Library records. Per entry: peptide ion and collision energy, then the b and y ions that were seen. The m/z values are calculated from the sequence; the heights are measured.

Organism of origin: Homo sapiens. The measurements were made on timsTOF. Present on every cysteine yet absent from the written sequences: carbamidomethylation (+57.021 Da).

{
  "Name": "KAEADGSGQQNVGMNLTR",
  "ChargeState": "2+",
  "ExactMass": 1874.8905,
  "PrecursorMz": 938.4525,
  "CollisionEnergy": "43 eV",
  "productMz": [503.294,515.246,634.334,659.299,691.356,790.424,904.467,1185.549,1361.659,1476.686],
  "rel": [50,74,54,49,79,100,64,35,11,11],
  "ann": ["y_4","b_5","y_5","b_7","y_6","y_7","y_8","b_12","y_13","y_14"]
}

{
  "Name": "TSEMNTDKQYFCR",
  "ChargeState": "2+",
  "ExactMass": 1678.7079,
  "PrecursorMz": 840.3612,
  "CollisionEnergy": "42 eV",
  "productMz": [318.130,335.150,449.170,482.218,563.213,645.281,773.340,779.288,901.435,907.383,1016.462,1117.510,1198.505,1362.593],
  "rel": [49,63,51,44,81,94,48,98,100,42,51,68,71,42],
  "ann": ["b_3","y_2","b_4","y_3","b_5","y_4","y_5","b_7","y_6","b_8","y_7","y_8","b_10","y_10"]
}

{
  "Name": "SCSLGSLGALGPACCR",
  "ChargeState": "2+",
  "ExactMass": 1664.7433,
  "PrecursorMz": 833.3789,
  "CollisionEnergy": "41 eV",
  "productMz": [335.102,335.150,448.186,495.180,505.208,592.240,663.270,705.324,720.292,762.345,833.376,833.382,904.413,946.466,961.434,1003.488,1074.518,1161.550,1218.572,1331.656],
  "rel": [46,34,57,8,17,51,43,32,100,52,68,68,92,21,55,27,6,28,47,18],
  "ann": ["b_3","y_2","b_4","y_3","b_5","b_6","y_5","b_7","y_6","b_8","y_7","b_9","y_8","b_10","y_9","b_11","y_10","y_11","y_12","y_13"]
}

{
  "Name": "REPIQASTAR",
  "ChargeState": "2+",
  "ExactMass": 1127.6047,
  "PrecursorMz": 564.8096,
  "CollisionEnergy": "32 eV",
  "productMz": [505.273,633.331,695.383,746.416,782.416,843.468,954.500,972.511],
  "rel": [100,84,43,45,50,89,34,46],
  "ann": ["y_5","y_6","b_6","y_7","b_7","y_8","b_9","y_9"]
}

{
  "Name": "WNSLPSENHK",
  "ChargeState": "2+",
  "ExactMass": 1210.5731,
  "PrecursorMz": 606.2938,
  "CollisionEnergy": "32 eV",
  "productMz": [301.130,388.162,398.215,598.298,614.289,711.342,824.426,911.458,1025.501],
  "rel": [26,33,29,55,21,100,18,33,27],
  "ann": ["b_2","b_3","y_3","b_5","y_5","y_6","y_7","y_8","y_9"]
}

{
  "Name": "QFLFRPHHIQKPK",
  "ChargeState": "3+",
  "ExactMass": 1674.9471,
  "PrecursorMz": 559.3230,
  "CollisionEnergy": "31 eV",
  "productMz": [244.166,372.261,375.735,492.791,500.319,570.841,613.403,644.375,692.388,700.917,750.462,774.452,789.441,926.500],
  "rel": [31,25,41,53,6,49,58,49,26,37,19,100,37,38],
  "ann": ["y_2","y_3","y_6(2+)","y_8(2+)","y_4","y_9(2+)","y_5","y_10(2+)","b_5","y_11(2+)","y_6","y_12(2+)","b_6","b_7"]
}

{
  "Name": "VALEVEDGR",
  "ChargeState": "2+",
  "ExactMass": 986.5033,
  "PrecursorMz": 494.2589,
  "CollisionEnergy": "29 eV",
  "productMz": [347.167,413.239,476.210,575.278,704.321,817.405,888.442],
  "rel": [23,29,81,100,20,49,46],
  "ann": ["y_3","b_4","y_4","y_5","y_6","y_7","y_8"]
}

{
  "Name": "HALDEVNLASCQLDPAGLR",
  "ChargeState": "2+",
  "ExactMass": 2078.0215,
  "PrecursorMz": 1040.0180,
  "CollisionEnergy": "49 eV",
  "productMz": [513.314,566.257,628.341,665.325,779.368,892.452,1029.515,1050.521,1116.547,1187.584],
  "rel": [57,52,49,100,32,49,45,48,9,58],
  "ann": ["y_5","b_5","y_6","b_6","b_7","b_8","y_9","b_10","y_10","y_11"]
}

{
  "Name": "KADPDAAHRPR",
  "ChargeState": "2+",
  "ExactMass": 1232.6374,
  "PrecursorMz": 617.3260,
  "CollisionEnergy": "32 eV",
  "productMz": [272.172,315.166,428.273,527.246,565.332,707.406,822.433,919.486,962.480,1105.550],
  "rel": [74,87,67,47,76,71,100,46,56,24],
  "ann": ["y_2","b_3","y_3","b_5","y_4","y_6","y_7","y_8","b_9","y_10"]
}

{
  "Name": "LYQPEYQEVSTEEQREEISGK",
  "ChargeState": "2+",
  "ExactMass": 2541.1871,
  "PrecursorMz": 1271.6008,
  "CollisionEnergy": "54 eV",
  "productMz": [405.213,631.309,946.495,1150.542,1204.580,1392.660],
  "rel": [100,48,84,57,32,66],
  "ann": ["b_3","b_5","y_8","b_9","y_10","y_12"]
}